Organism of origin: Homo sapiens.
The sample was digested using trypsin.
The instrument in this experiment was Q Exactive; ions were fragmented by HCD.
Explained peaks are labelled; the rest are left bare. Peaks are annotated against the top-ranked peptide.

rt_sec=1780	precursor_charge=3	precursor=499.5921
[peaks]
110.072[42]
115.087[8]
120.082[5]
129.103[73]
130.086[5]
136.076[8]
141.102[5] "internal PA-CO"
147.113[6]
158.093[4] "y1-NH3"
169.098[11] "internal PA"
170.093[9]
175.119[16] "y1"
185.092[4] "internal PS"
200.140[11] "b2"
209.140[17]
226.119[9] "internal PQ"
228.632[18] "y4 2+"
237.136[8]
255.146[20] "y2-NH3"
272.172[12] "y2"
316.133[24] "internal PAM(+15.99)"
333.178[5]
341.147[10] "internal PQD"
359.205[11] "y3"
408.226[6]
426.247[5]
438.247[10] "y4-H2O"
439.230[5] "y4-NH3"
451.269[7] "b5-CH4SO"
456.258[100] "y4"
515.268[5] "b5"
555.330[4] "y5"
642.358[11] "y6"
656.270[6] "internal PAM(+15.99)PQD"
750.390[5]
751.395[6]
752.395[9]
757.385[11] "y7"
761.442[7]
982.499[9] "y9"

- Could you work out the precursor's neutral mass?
  In daltons, 1495.754, from (m/z − 1.00728) × 3.

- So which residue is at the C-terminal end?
  Arginine, symbol R.

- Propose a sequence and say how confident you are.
  AKPAM(+15.99)PQDSVPSPR (prob. 99%)

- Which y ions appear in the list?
  y1, y2, y3, y4, y5, y6, y7 and y9.

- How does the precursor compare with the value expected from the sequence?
  Calculated m/z 499.5890 implies an error of +6.1 ppm.

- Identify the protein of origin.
  ATP-citrate synthase (ACLY, P53396), residues 470 to 483.